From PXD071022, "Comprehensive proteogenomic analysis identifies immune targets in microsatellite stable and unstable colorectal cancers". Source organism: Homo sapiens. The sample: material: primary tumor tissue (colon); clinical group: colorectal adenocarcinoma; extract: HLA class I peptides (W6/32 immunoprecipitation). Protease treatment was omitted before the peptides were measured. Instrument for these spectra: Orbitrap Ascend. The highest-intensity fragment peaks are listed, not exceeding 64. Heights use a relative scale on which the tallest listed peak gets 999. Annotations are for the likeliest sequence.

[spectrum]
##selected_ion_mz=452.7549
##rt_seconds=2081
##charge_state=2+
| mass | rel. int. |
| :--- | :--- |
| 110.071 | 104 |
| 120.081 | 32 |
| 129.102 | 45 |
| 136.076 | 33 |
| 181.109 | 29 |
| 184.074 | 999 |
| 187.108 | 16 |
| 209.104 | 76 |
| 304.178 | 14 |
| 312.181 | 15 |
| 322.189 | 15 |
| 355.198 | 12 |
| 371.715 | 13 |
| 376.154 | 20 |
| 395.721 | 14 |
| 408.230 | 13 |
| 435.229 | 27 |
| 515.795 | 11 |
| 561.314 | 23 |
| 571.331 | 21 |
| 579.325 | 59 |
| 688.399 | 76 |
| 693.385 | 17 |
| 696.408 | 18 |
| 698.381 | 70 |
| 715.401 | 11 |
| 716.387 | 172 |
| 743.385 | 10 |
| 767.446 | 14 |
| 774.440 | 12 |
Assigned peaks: y7 696.41, y8 767.45, b2 209.10, b3 322.19, b6 579.33, b7 716.39, b8(2+) 408.23, b3-18 304.18, b6-18 561.31, b7-18 698.38, a2 181.11, imm. H 110.07
Possible peptides: {"HAIGLSHVA": "99%"}
Modifications: none; Backbone bonds with an ion: 6 of 8; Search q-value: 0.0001; Protein: Matrix metalloproteinase-17 (MMP17, Q9ULZ9); Organism: Homo sapiens; Residues whose order the peaks leave open: G4-S6